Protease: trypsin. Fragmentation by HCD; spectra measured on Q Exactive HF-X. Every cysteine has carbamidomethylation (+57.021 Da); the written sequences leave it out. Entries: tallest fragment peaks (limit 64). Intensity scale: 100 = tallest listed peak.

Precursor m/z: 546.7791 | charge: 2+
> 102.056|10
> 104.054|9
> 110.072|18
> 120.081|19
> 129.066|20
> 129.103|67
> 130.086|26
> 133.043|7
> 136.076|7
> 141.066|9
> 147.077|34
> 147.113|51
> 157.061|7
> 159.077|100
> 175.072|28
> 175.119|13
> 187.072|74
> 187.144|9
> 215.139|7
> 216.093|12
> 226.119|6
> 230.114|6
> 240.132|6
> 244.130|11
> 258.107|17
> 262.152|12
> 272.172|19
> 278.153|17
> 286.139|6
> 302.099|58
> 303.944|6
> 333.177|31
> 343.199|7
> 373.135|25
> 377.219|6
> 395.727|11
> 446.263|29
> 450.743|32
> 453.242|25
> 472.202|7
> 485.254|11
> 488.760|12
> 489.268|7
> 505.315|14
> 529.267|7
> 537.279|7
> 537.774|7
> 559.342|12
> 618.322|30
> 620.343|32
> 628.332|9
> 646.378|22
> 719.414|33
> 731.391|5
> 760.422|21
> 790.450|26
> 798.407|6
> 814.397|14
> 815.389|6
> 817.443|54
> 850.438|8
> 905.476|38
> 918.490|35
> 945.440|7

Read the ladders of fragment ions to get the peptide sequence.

Precursor neutral mass is 1091.544 Da (m/z 546.7791, charge state 2+).

The y-ion series, read from the C-terminus, with a start of 19.018 (water plus a proton):
y1 147.113: +128.095 = K
y? 333.177: +186.064 = possibly W, or A + D, or E + G (order not shown)
y? 446.263: +113.086 = L/I
y? 559.342: +113.079 = L/I
y? 646.378: +87.036 = S
y? 760.422: +114.044 = N
y? 817.443: +57.021 = G
y? 918.490: +101.047 = T
What remains between the final y ion and the whole peptide (MH+)? 174.06 = tentatively S + S

What the steps support is [174.06]TGNSLL[186.064]K; they leave the rest open. Each L may be isoleucine.

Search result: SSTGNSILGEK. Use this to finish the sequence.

The gap of 174.06 is SS, calculated 174.064.
The gap of 186.064 is GE, calculated 186.064.
Whole peptide: calculated 1091.546 Da, measured 1091.544.

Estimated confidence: 99%
Annotation:
102.056 immonium E
129.103 y1-H2O
130.086 y1-NH3
147.077 a2
147.113 y1
157.061 b2-H2O
175.072 b2
258.107 b3-H2O
333.177 y3
446.263 y4
450.743 y9-H2O²⁺
537.774 parent-H2O²⁺
559.342 y5
646.378 y6
760.422 y7
817.443 y8
918.490 y9
Likely interfering peptide: DADAVDKVMK, charge 2, m/z 546.27; its peaks: b2 187.072, y2 278.153, b3 302.099, b4 373.135, y3 377.219, b5 472.202, y4 505.315, y5 620.343, y6 719.414, y7 790.450, b8 814.397, y8 905.476, b9 945.440